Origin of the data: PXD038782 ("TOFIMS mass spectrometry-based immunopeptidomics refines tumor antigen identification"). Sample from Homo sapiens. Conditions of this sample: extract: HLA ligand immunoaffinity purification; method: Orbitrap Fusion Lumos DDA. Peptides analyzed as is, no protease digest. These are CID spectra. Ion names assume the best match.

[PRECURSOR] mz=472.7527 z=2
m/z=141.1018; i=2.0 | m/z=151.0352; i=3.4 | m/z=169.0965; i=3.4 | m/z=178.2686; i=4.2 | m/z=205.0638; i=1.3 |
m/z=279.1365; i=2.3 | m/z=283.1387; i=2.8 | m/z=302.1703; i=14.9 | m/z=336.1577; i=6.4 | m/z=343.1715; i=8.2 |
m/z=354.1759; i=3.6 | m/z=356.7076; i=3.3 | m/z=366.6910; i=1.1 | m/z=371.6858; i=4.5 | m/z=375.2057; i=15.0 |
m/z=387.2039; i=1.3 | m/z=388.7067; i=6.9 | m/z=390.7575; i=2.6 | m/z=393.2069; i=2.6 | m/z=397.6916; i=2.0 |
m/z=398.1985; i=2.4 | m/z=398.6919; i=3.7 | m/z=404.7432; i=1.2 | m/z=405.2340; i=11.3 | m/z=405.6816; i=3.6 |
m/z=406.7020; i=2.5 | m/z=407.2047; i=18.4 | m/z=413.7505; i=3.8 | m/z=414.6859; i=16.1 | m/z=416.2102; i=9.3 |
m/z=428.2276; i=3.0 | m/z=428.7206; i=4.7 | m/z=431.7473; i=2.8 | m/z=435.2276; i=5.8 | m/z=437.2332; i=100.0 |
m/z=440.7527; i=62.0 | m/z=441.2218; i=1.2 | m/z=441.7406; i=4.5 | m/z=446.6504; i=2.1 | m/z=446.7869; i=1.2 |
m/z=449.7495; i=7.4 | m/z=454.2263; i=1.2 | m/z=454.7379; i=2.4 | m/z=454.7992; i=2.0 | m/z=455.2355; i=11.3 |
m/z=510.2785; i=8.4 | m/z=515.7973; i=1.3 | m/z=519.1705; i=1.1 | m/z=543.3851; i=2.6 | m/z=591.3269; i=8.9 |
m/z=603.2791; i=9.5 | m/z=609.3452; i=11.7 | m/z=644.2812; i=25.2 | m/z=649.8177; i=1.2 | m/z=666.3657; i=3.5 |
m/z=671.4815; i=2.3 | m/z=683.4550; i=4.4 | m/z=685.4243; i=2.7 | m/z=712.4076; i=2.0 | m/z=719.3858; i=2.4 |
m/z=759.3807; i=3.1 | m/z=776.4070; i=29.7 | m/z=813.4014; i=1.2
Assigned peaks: y8++ 437.2332 | precursor-CH4SO++ 440.7527 | y7 776.4070 | b8++ 407.2047 | b6 609.3452 | y8-CH4SO++ 405.2340 | y5 591.3269 | b5 510.2785 | y7++ 388.7067 | y3 336.1577 | y4 435.2276 | y8-NH3++ 428.7206 | b8-NH3++ 398.6919 | b4 354.1759 | b7 666.3657 | b2 169.0965 | y7-CH4SO++ 356.7076 | y7-NH3 759.3807 | int(PGQ) 283.1387 | b8-H2O++ 398.1985 | y6 719.3858 | y2 279.1365 | a2 141.1018 | y7-CH4SO 712.4076 | int(GM(ox)) 205.0638 | b8 813.4014
Match: APGQRVGM(ox)L - high, 99%
PTMs: oxidation on M8; Calculated mass: 943.4909 Da; Precursor error: -0.1 ppm; Backbone bonds with an ion: 8 of 8; Taxon: Homo sapiens; Measured neutral mass: 943.491 Da